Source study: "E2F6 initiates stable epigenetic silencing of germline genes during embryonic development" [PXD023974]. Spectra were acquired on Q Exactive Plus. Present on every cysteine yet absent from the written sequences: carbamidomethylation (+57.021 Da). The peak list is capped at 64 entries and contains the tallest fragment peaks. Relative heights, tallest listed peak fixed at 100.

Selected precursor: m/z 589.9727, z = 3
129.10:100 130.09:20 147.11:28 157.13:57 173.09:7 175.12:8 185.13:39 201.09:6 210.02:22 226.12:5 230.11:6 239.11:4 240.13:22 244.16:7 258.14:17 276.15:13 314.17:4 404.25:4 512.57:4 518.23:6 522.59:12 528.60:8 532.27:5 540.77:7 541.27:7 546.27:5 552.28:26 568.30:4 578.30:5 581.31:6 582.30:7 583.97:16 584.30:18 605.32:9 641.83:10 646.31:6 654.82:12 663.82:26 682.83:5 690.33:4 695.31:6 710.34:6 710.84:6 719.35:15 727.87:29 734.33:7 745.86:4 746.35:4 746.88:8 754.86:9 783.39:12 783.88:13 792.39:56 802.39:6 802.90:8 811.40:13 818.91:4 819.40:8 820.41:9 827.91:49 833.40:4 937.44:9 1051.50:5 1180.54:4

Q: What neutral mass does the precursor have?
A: By the relation M = (m/z − 1.00728) × 3, M is 1766.896 Da.

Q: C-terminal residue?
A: That is lysine (K).

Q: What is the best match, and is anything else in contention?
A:
  LAEKYRECLSNKEK [firm]

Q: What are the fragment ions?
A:
y1-H2O	129.10
a2	157.13
y12++	792.39
y13++	827.91
b2	185.13
y11++	727.87
y1	147.11
y13+++	552.28
y10++	663.82
y1-NH3	130.09
prec-NH3+++	584.30
y2-H2O	258.14
prec-H2O+++	583.97
y12-NH3++	783.88
y2	276.15
b13++	811.40
y12-H2O++	783.39
y10-H2O++	654.82
b5	605.32
b12++	746.88
y12+++	528.60
b13-H2O++ isotope	802.90
y13-NH3++	819.40
b9++	582.30
int. AE-CO	173.09
b13-H2O++	802.39
int. AE	201.09
b11++	682.83
b3	314.17
y13-H2O++	818.91
y3	404.25